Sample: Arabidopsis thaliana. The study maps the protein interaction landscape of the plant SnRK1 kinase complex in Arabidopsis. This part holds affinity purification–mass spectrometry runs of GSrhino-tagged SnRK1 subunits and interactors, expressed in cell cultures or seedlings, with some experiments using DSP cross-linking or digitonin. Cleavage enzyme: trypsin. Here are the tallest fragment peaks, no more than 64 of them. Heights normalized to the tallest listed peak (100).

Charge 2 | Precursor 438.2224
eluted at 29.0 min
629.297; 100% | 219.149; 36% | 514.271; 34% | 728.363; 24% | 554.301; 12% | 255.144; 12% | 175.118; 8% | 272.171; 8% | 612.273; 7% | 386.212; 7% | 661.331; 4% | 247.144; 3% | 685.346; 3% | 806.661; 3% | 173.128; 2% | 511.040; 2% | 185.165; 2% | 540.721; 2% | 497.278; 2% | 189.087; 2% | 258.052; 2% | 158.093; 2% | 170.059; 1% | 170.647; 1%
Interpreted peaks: 158.093 (y1-NH3), 175.118 (y1), 219.149 (a2), 247.144 (b2), 255.144 (y2-NH3), 272.171 (y2), 386.212 (y3), 514.271 (y4), 612.273 (y5-NH3), 629.297 (y5), 728.363 (y6)
Match: FVDQNPR [firm, 99%]
Modifications: none; Precursor error: +0.6 ppm; Intensity explained: 86%; Bonds covered: 6 of 6; Observed mass: 874.430 Da; Order taken from the database: none